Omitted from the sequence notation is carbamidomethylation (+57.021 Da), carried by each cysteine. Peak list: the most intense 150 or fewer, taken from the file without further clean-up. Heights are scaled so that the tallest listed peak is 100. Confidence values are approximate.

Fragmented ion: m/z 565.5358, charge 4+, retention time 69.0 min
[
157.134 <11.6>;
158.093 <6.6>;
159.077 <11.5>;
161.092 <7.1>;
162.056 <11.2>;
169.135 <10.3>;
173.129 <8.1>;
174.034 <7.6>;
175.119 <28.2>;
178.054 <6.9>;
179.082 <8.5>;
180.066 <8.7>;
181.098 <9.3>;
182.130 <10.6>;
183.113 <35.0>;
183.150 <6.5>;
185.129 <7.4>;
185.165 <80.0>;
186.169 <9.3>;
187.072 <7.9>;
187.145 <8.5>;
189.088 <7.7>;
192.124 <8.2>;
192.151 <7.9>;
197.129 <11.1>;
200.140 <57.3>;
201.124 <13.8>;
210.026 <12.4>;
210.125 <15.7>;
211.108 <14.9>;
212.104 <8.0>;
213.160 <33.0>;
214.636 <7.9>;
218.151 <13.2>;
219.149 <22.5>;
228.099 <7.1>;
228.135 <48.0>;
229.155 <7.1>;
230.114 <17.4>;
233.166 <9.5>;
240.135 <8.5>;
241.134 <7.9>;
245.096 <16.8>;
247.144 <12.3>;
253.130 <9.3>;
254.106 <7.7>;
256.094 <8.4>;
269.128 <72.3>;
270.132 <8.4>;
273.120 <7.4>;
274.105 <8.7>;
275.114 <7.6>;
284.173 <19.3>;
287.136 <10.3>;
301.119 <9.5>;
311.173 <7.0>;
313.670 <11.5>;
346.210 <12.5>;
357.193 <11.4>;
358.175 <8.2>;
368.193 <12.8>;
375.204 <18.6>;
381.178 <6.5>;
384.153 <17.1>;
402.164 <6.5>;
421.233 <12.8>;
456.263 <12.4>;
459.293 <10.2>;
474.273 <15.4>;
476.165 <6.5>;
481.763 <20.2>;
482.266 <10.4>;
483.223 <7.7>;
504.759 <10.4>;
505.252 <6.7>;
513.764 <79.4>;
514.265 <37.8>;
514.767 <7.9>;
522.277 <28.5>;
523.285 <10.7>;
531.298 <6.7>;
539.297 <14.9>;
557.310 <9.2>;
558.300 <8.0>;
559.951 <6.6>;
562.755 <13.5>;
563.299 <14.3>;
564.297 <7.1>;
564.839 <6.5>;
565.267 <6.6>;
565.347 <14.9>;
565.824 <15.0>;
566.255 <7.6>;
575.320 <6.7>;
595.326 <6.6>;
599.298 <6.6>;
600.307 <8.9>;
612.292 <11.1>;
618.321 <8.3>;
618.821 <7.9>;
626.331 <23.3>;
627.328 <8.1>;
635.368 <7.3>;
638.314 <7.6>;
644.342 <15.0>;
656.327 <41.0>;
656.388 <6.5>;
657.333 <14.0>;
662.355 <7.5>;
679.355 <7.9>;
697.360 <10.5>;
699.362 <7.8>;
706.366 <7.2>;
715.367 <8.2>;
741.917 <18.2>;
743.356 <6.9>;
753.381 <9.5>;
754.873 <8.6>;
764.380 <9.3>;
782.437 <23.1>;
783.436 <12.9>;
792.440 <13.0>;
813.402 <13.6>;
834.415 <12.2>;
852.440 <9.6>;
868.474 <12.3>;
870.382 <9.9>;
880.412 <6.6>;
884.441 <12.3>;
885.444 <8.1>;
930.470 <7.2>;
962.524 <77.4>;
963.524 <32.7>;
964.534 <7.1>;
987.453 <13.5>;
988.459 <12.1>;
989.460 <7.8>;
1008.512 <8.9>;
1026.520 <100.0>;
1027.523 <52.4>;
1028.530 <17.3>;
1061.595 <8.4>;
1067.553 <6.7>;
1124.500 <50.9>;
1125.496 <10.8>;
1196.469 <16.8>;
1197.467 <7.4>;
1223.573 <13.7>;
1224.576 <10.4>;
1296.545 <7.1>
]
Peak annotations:
  284.173 y2 +HK
  421.233 y3 +H
  522.277 y4 +T
  635.368 y5 +I
  782.437 y6 +F
  1026.520 y8 +PM[Oxidation]
  513.764 y8²⁺
  563.299 y9²⁺ +V
  706.366 y12²⁺ +GTQ
  228.135 b2 +QV
  375.204 b3 +F
  474.273 b4 +V
  575.320 b5 +T
  662.355 b6 +S
  505.252 y4-NH3
  253.130 y4-NH3²⁺
  962.524 y8-CH4SO
  1008.512 y8-H2O
  481.763 y8-CH4SO²⁺
  504.759 y8-H2O²⁺
  1061.595 y9-CH4SO
  531.298 y9-CH4SO²⁺
  618.321 y10-H2O²⁺
  697.360 y12-H2O²⁺
  754.873 y13-H2O²⁺
  884.441 y16-H2O²⁺
  210.125 b2-H2O
  211.108 b2-NH3
  357.193 b3-H2O
  358.175 b3-NH3
  456.263 b4-H2O
  557.310 b5-H2O
  558.300 b5-NH3
  644.342 b6-H2O
  200.140 a2
  256.094 internal SAD-H2O
  274.105 internal SAD
  287.136 internal GTQ
  402.164 internal DGTQ
  743.356 internal PM[Oxidation]FITH
  482.266 y8-CH4SO²⁺ 13C
  514.265 y8²⁺ 13C
  514.767 y8²⁺ 13C2
  523.285 y4 13C
  618.821 y10-H2O²⁺ 13C
  783.436 y6 13C
  963.524 y8-CH4SO 13C
  964.534 y8-CH4SO 13C2
  1027.523 y8 13C
  1028.530 y8 13C2
Interpretation: QVFVTSADGTQVPM[Oxidation]FITHHK 0.99
Mods: oxidation on M14
Elemental formula: C101H155N27O30S
Precursor mass error: -0.6 ppm
Share of listed intensity explained: 43%
Backbone bonds with an ion: 13 of 19
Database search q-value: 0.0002

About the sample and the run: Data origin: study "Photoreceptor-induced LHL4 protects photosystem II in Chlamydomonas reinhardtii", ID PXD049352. Sample: Chlamydomonas reinhardtii. The sample was digested using trypsin. For these measurements the instrument was Orbitrap Exploris 480.